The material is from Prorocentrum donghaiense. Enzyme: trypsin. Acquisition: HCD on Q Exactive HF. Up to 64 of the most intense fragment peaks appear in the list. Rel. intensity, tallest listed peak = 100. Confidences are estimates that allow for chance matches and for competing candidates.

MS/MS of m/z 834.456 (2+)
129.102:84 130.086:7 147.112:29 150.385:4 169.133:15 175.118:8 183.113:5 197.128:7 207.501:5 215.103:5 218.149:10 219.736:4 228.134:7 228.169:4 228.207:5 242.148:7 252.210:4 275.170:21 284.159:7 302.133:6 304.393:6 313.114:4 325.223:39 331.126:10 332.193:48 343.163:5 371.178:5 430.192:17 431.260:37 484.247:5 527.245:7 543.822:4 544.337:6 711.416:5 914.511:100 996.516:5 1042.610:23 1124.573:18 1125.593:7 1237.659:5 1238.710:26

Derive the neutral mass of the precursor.
1666.897 Da [(m/z − 1.00728) × 2].

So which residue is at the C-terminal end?
The residue is lysine (K).

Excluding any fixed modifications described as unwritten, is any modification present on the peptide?
No reportable modification.

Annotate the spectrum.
{"y1": 147.112, "y2": 218.149, "y3": 275.170, "y4": 332.193, "y5": 431.260, "y10": 914.511, "y11": 1042.610, "b3": 228.134, "b4": 343.163, "b5": 430.192, "b6": 527.245, "b12": 1124.573, "b13": 1237.659, "y1-H2O": 129.102, "y1-NH3": 130.086, "int(PV-CO)": 169.133, "int(PV)": 197.128, "int(VD)": 215.103, "int(VK)": 228.169, "int(SPV)": 284.159, "int(VDS)": 302.133, "int(PVK)": 325.223}

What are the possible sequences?
GAVDSPVKPMAAIVGGAK (prob. 0.90)

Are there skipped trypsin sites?
No missed sites.

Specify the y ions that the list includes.
y1, y2, y3, y4, y5, y10 and y11.

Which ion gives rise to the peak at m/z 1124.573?
m/z 1124.573, ion b12, the first 12 residues (GAVDSPVKPMAA), charge 1+.

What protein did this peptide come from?
Phosphoglycerate kinase (PCOR1329_LOCUS10514, A0ABN9QEV2, Prorocentrum cordatum), residues 21 to 38; it is shared, with other genes numbering 5.